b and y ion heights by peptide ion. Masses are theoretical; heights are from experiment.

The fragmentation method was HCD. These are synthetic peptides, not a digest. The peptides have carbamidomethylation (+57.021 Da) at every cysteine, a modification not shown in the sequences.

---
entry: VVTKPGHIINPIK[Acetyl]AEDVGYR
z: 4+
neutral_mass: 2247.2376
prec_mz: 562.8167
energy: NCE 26
ms2:
  - mz: 175.119
    intensity: 4
    annotation: "y1"
  - mz: 199.144
    intensity: 10
    annotation: "b2"
  - mz: 247.640
    intensity: 2
    annotation: "y4^2+"
  - mz: 300.192
    intensity: 2
    annotation: "b3"
  - mz: 338.182
    intensity: 3
    annotation: "y2"
  - mz: 353.882
    intensity: 2
    annotation: "b10^3+"
  - mz: 360.214
    intensity: 2
    annotation: "b7^2+"
  - mz: 395.204
    intensity: 41
    annotation: "y3"
  - mz: 405.193
    intensity: 1
    annotation: "y7^2+"
  - mz: 416.756
    intensity: 3
    annotation: "b8^2+"
  - mz: 473.298
    intensity: 2
    annotation: "b9^2+"
  - mz: 480.629
    intensity: 21
    annotation: "b13^3+"
  - mz: 490.246
    intensity: 11
    annotation: "y8^2+"
  - mz: 494.272
    intensity: 29
    annotation: "y4"
  - mz: 530.319
    intensity: 100
    annotation: "b10^2+"
  - mz: 578.846
    intensity: 31
    annotation: "b11^2+"
  - mz: 595.314
    intensity: 2
    annotation: "y10^2+"
  - mz: 609.299
    intensity: 47
    annotation: "y5"
  - mz: 635.388
    intensity: 47
    annotation: "b12^2+"
  - mz: 719.420
    intensity: 4
    annotation: "b7"
  - mz: 720.440
    intensity: 31
    annotation: "b13^2+"
  - mz: 738.342
    intensity: 31
    annotation: "y6"
  - mz: 755.959
    intensity: 17
    annotation: "b14^2+"
  - mz: 809.379
    intensity: 61
    annotation: "y7"
  - mz: 820.480
    intensity: 5
    annotation: "b15^2+"
  - mz: 832.504
    intensity: 1
    annotation: "b8"
  - mz: 877.994
    intensity: 11
    annotation: "b16^2+"
  - mz: 945.588
    intensity: 6
    annotation: "b9"
  - mz: 979.484
    intensity: 49
    annotation: "y8"
  - mz: 1059.631
    intensity: 11
    annotation: "b10"

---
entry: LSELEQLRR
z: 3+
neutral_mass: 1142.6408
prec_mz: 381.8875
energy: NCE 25
ms2:
  - mz: 175.119
    intensity: 3
    annotation: "y1"
  - mz: 201.123
    intensity: 3
    annotation: "b2"
  - mz: 286.685
    intensity: 2
    annotation: "y4^2+"
  - mz: 351.206
    intensity: 2
    annotation: "y5^2+"
  - mz: 407.748
    intensity: 12
    annotation: "y6^2+"
  - mz: 472.270
    intensity: 31
    annotation: "y7^2+"
  - mz: 515.786
    intensity: 100
    annotation: "y8^2+"

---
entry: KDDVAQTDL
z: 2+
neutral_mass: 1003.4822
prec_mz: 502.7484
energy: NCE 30
ms2:
  - mz: 132.102
    intensity: 79
    annotation: "y1"
  - mz: 244.129
    intensity: 24
    annotation: "b2"
  - mz: 247.129
    intensity: 70
    annotation: "y2"
  - mz: 265.134
    intensity: 6
    annotation: "b5^2+"
  - mz: 329.164
    intensity: 13
    annotation: "b6^2+"
  - mz: 348.177
    intensity: 28
    annotation: "y3"
  - mz: 359.156
    intensity: 15
    annotation: "b3"
  - mz: 379.688
    intensity: 5
    annotation: "b7^2+"
  - mz: 458.225
    intensity: 63
    annotation: "b4"
  - mz: 476.235
    intensity: 7
    annotation: "y4"
  - mz: 529.262
    intensity: 82
    annotation: "b5"
  - mz: 657.320
    intensity: 62
    annotation: "b6"
  - mz: 758.368
    intensity: 28
    annotation: "b7"
  - mz: 873.395
    intensity: 100
    annotation: "b8"

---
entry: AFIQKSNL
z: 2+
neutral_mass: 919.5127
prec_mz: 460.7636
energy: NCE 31
ms2:
  - mz: 132.102
    intensity: 16
    annotation: "y1"
  - mz: 219.113
    intensity: 90
    annotation: "b2"
  - mz: 246.145
    intensity: 6
    annotation: "y2"
  - mz: 332.197
    intensity: 10
    annotation: "b3"
  - mz: 333.177
    intensity: 4
    annotation: "y3"
  - mz: 351.711
    intensity: 16
    annotation: "y6^2+"
  - mz: 395.216
    intensity: 2
    annotation: "b7^2+"
  - mz: 425.245
    intensity: 3
    annotation: "y7^2+"
  - mz: 460.255
    intensity: 5
    annotation: "b4"
  - mz: 461.272
    intensity: 100
    annotation: "y4"
  - mz: 588.350
    intensity: 2
    annotation: "b5"
  - mz: 589.330
    intensity: 89
    annotation: "y5"
  - mz: 675.382
    intensity: 5
    annotation: "b6"
  - mz: 702.414
    intensity: 78
    annotation: "y6"
  - mz: 789.425
    intensity: 5
    annotation: "b7"
  - mz: 849.483
    intensity: 2
    annotation: "y7"

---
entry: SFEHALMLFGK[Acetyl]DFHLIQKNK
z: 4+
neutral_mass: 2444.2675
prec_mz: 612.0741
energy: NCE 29
ms2:
  - mz: 147.113
    intensity: 2
    annotation: "y1"
  - mz: 235.108
    intensity: 2
    annotation: "b2"
  - mz: 261.156
    intensity: 11
    annotation: "y2"
  - mz: 343.169
    intensity: 4
    annotation: "b6^2+"
  - mz: 389.251
    intensity: 4
    annotation: "y3"
  - mz: 408.689
    intensity: 4
    annotation: "b7^2+"
  - mz: 457.258
    intensity: 3
    annotation: "y11^3+"
  - mz: 465.231
    intensity: 4
    annotation: "b8^2+"
  - mz: 501.209
    intensity: 3
    annotation: "b4"
  - mz: 506.281
    intensity: 20
    annotation: "y12^3+"
  - mz: 514.306
    intensity: 7
    annotation: "y8^2+"
  - mz: 517.309
    intensity: 6
    annotation: "y4"
  - mz: 543.975
    intensity: 2
    annotation: "y13^3+"
  - mz: 571.819
    intensity: 10
    annotation: "y9^2+"
  - mz: 572.246
    intensity: 13
    annotation: "b5"
  - mz: 630.393
    intensity: 7
    annotation: "y5"
  - mz: 656.872
    intensity: 12
    annotation: "y10^2+"
  - mz: 685.383
    intensity: 95
    annotation: "y11^2+"
  - mz: 737.730
    intensity: 2
    annotation: "y18^3+"
  - mz: 743.477
    intensity: 5
    annotation: "y6"
  - mz: 758.917
    intensity: 100
    annotation: "y12^2+"
  - mz: 815.459
    intensity: 24
    annotation: "y13^2+"
  - mz: 816.371
    intensity: 49
    annotation: "b7"
  - mz: 880.536
    intensity: 4
    annotation: "y7"
  - mz: 880.979
    intensity: 5
    annotation: "y14^2+"
  - mz: 929.455
    intensity: 23
    annotation: "b8"
  - mz: 1027.605
    intensity: 3
    annotation: "y8"
  - mz: 1142.632
    intensity: 3
    annotation: "y9"

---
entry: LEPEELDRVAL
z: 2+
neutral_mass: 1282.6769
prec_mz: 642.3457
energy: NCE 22
ms2:
  - mz: 203.139
    intensity: 2
    annotation: "y2"
  - mz: 243.134
    intensity: 10
    annotation: "b2"
  - mz: 521.282
    intensity: 100
    annotation: "y9^2+"
  - mz: 541.280
    intensity: 2
    annotation: "b9^2+"
  - mz: 573.336
    intensity: 1
    annotation: "y5"
  - mz: 576.798
    intensity: 6
    annotation: "b10^2+"
  - mz: 585.804
    intensity: 1
    annotation: "y10^2+"
  - mz: 686.420
    intensity: 1
    annotation: "y6"
  - mz: 815.462
    intensity: 2
    annotation: "y7"
  - mz: 1041.557
    intensity: 16
    annotation: "y9"
  - mz: 1081.552
    intensity: 2
    annotation: "b9"

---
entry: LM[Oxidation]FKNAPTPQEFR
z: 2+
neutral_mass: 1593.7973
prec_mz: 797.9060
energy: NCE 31
ms2:
  - mz: 175.119
    intensity: 7
    annotation: "y1"
  - mz: 261.127
    intensity: 27
    annotation: "b2"
  - mz: 322.187
    intensity: 12
    annotation: "y2"
  - mz: 408.195
    intensity: 9
    annotation: "b3"
  - mz: 451.230
    intensity: 3
    annotation: "y3"
  - mz: 536.290
    intensity: 2
    annotation: "b4"
  - mz: 594.312
    intensity: 13
    annotation: "y10^2+"
  - mz: 650.333
    intensity: 8
    annotation: "b5"
  - mz: 667.846
    intensity: 21
    annotation: "y11^2+"
  - mz: 676.341
    intensity: 24
    annotation: "y5"
  - mz: 721.370
    intensity: 14
    annotation: "b6"
  - mz: 741.364
    intensity: 8
    annotation: "y12^2+"
  - mz: 777.389
    intensity: 3
    annotation: "y6"
  - mz: 874.442
    intensity: 100
    annotation: "y7"
  - mz: 919.471
    intensity: 4
    annotation: "b8"
  - mz: 945.479
    intensity: 45
    annotation: "y8"
  - mz: 1059.522
    intensity: 78
    annotation: "y9"
  - mz: 1187.617
    intensity: 14
    annotation: "y10"
  - mz: 1273.625
    intensity: 2
    annotation: "b11"
  - mz: 1334.685
    intensity: 18
    annotation: "y11"

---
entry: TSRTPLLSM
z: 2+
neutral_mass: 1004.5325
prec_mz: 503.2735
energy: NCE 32
ms2:
  - mz: 150.058
    intensity: 72
    annotation: "y1"
  - mz: 189.087
    intensity: 6
    annotation: "b2"
  - mz: 237.090
    intensity: 94
    annotation: "y2"
  - mz: 272.148
    intensity: 9
    annotation: "b5^2+"
  - mz: 328.690
    intensity: 7
    annotation: "b6^2+"
  - mz: 345.188
    intensity: 8
    annotation: "b3"
  - mz: 350.174
    intensity: 3
    annotation: "y3"
  - mz: 385.232
    intensity: 4
    annotation: "b7^2+"
  - mz: 428.748
    intensity: 4
    annotation: "b8^2+"
  - mz: 446.236
    intensity: 9
    annotation: "b4"
  - mz: 543.289
    intensity: 1
    annotation: "b5"
  - mz: 560.311
    intensity: 2
    annotation: "y5"
  - mz: 656.373
    intensity: 90
    annotation: "b6"
  - mz: 769.457
    intensity: 100
    annotation: "b7"
  - mz: 817.460
    intensity: 2
    annotation: "y7"
  - mz: 856.489
    intensity: 26
    annotation: "b8"
  - mz: 904.492
    intensity: 1
    annotation: "y8"

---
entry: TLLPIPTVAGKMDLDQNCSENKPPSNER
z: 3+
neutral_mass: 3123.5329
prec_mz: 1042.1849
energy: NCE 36
ms2:
  - mz: 175.119
    intensity: 16
    annotation: "y1"
  - mz: 215.139
    intensity: 54
    annotation: "b2"
  - mz: 304.162
    intensity: 2
    annotation: "y2"
  - mz: 328.223
    intensity: 5
    annotation: "b3"
  - mz: 350.175
    intensity: 2
    annotation: "y6^2+"
  - mz: 418.204
    intensity: 2
    annotation: "y3"
  - mz: 425.276
    intensity: 8
    annotation: "b4"
  - mz: 505.237
    intensity: 3
    annotation: "y4"
  - mz: 602.289
    intensity: 19
    annotation: "y5"
  - mz: 659.296
    intensity: 2
    annotation: "y11^2+"
  - mz: 699.342
    intensity: 100
    annotation: "y6"
  - mz: 780.347
    intensity: 2
    annotation: "y13^2+"
  - mz: 827.437
    intensity: 8
    annotation: "y7"
  - mz: 894.402
    intensity: 2
    annotation: "y15^2+"
  - mz: 941.480
    intensity: 10
    annotation: "y8"
  - mz: 1070.522
    intensity: 5
    annotation: "y9"
  - mz: 1109.994
    intensity: 4
    annotation: "y19^2+"
  - mz: 1145.513
    intensity: 3
    annotation: "y20^2+"
  - mz: 1157.555
    intensity: 7
    annotation: "y10"
  - mz: 1195.047
    intensity: 2
    annotation: "y21^2+"
  - mz: 1294.097
    intensity: 5
    annotation: "y23^2+"
  - mz: 1317.585
    intensity: 4
    annotation: "y11"
  - mz: 1431.628
    intensity: 3
    annotation: "y12"
  - mz: 1559.687
    intensity: 6
    annotation: "y13"
  - mz: 1674.714
    intensity: 2
    annotation: "y14"
  - mz: 1787.798
    intensity: 2
    annotation: "y15"

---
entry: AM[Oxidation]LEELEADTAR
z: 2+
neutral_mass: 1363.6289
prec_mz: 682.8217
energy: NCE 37
ms2:
  - mz: 175.119
    intensity: 44
    annotation: "y1"
  - mz: 219.080
    intensity: 100
    annotation: "b2"
  - mz: 246.156
    intensity: 15
    annotation: "y2"
  - mz: 332.164
    intensity: 20
    annotation: "b3"
  - mz: 347.204
    intensity: 75
    annotation: "y3"
  - mz: 388.201
    intensity: 8
    annotation: "y7^2+"
  - mz: 462.231
    intensity: 17
    annotation: "y4"
  - mz: 533.268
    intensity: 50
    annotation: "y5"
  - mz: 662.310
    intensity: 52
    annotation: "y6"
  - mz: 775.394
    intensity: 55
    annotation: "y7"
  - mz: 904.437
    intensity: 82
    annotation: "y8"
  - mz: 1033.480
    intensity: 65
    annotation: "y9"
  - mz: 1146.564
    intensity: 68
    annotation: "y10"